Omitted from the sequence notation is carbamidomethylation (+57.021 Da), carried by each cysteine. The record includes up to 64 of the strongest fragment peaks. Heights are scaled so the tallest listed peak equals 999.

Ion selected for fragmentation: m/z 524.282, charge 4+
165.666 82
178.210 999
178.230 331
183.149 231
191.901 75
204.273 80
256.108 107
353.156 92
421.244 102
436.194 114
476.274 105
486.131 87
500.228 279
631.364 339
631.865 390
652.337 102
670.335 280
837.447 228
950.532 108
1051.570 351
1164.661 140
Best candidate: HSQFIGYPITLYLEKER (confidence 50%) / HSQFLGYPITLYLEKER (confidence 50%)
The sequence fits with Ile and with Leu.
Precursor neutral mass: 2093.099 Da
Fragment assignments under the best match:
| m/z | ion |
|---|---|
| 837.447 | y6 |
| 950.532 | y7 |
| 1051.570 | y8 |
| 1164.661 | y9 |
| 631.364 | y10^2 |
| 421.244 | y10^3 |
| 353.156 | b3 |
| 500.228 | b4 |
| 670.335 | b6 |
| 631.865 | y10^2 iso1 |

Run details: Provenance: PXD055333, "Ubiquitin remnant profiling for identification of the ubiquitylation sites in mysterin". The sample under study is from Homo sapiens. The sample: strain: HEK293T; material: cells; genotype: mysterin RING finger and ATPase mutant (H4014N/K2426A/K2775A) overexpression; extract: K-ε-GG ubiquitin remnant peptide enrichment. The digestion used trypsin. Instrument used: Orbitrap Fusion Lumos. Fragmentation used: HCD.